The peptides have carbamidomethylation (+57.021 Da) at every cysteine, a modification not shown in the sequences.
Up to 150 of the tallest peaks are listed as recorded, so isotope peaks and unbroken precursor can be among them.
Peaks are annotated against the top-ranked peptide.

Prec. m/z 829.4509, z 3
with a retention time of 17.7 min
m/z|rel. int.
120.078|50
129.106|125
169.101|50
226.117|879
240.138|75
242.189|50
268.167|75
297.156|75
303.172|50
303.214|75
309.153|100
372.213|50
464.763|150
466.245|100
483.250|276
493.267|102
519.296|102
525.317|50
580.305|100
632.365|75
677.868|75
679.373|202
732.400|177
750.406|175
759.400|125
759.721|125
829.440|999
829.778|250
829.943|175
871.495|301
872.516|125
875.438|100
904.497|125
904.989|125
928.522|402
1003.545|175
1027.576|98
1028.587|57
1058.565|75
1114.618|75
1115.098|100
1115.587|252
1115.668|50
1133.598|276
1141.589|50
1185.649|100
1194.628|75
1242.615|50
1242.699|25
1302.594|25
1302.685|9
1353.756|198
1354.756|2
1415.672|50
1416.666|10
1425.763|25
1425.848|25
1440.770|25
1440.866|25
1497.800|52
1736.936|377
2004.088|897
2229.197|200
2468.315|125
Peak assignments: y2 (303.214), y4 (519.296), y5 (632.365), y8 (871.495), y9 (928.522), y9^2 (464.763), y10 (1027.576), y11 (1114.618), y12 (1185.649), y14 (1353.756), y15 (1440.770), y16 (1497.800), y19 (1736.936), y20^2 (904.497), y22 (2004.088), y24 (2229.197), y24^2 (1115.098), b5 (483.250), b6 (580.305), b7 (679.373), b8 (750.406), b13 (1133.598), b3-H2O (240.138), b8-H2O (732.400), b13-H2O (1115.587), internal-PQ (226.117), internal-PVA (268.167), internal-PAAG (297.156), y10 M+1 (1028.587), y14 M+1 (1354.756)
Best hit: VGTPQPVAPAAGSPAASVGPAALSEKR (confident)
PTMs: none
Formula: C108H180N32O35
Calculated mass: 2485.3289 Da
Intensity explained: 62%
Bonds covered: 16 of 26
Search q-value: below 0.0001
Neutral mass: 2485.331 Da
Stretches of unproven order: V1-T3, P4-Q5, P9-A11, P14-A15, P20-A22, S24-E25, K26-R27

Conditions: The sample: organism: Schwanniomyces etchellsii; strain: CECT 11406; material: yeast cells. The protease used was trypsin. The measurements were made on TripleTOF 6600+.